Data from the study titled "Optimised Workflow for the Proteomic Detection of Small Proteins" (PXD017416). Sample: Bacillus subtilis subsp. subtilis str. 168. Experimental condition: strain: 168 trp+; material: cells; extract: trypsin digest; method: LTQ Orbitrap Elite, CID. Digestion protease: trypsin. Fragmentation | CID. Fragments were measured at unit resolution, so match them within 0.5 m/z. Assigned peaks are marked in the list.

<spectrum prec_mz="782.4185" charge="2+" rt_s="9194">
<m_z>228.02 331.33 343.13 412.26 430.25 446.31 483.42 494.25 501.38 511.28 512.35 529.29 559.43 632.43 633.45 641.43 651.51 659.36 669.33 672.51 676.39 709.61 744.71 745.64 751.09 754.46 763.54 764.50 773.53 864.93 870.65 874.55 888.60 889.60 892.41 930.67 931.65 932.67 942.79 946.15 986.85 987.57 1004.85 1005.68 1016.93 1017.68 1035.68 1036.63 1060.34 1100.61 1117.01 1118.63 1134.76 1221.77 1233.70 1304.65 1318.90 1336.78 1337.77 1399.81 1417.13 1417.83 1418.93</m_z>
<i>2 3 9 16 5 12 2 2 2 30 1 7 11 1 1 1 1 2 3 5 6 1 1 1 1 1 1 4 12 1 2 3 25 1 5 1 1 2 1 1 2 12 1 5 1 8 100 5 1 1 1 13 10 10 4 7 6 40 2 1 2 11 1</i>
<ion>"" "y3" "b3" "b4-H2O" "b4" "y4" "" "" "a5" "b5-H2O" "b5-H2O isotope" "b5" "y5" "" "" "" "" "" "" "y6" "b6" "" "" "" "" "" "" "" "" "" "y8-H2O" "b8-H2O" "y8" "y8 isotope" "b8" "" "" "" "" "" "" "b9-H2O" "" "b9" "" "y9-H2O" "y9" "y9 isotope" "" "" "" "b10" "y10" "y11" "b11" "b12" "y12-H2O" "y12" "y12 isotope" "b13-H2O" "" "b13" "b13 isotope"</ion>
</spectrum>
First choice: [+57.0215]-AVDSVFDTILDALK (moderate)